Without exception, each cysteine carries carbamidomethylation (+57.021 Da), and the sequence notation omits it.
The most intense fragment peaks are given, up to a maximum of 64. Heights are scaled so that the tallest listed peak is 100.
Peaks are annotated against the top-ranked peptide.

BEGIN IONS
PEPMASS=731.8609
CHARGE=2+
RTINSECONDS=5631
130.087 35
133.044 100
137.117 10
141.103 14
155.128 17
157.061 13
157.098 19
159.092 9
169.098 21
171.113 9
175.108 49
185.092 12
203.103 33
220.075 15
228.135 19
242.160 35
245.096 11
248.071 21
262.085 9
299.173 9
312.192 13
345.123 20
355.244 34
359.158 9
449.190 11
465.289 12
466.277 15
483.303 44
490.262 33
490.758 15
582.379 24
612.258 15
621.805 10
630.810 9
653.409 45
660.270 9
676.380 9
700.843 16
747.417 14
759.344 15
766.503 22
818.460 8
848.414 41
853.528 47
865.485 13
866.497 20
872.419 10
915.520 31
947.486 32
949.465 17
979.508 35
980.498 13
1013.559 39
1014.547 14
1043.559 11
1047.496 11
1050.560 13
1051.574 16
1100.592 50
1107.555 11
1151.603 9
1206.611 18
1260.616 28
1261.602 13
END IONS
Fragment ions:
y1: 155.128
y2: 242.160
y3: 355.244
y4: 483.303
y5: 582.379
y6: 653.409
y7: 766.503
y8: 853.528
y9: 1013.559
y10: 1100.592
y11: 1260.616
y11^2: 630.810
b2: 203.103
y1-18: 137.117
y4-18: 465.289
y4-17: 466.277
y11-18^2: 621.805
b2-18: 185.092
b3-18: 345.123
a2: 175.108
internal-AV: 171.113
internal-CS-28: 220.075
internal-VQ: 228.135
internal-CS: 248.071
internal-TC: 262.085
internal-AVQ: 299.173
imm(C(cam)): 133.044
Best match: TTCSCSLAVQLSK[+8.0142]
Confidence in the match: 99%
Theoretical neutral mass: 1461.7047 Da
Intensity explained: 54%
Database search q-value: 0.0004
Protein match: ATPase GET3 (GET3, O43681)

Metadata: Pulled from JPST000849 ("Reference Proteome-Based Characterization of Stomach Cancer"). Taxon: Homo sapiens. The sample: strain: SNU-5; material: cells; health: stomach cancer; fraction: fraction 7. The enzyme used for digestion was trypsin. Run on Q Exactive, fragmented with HCD.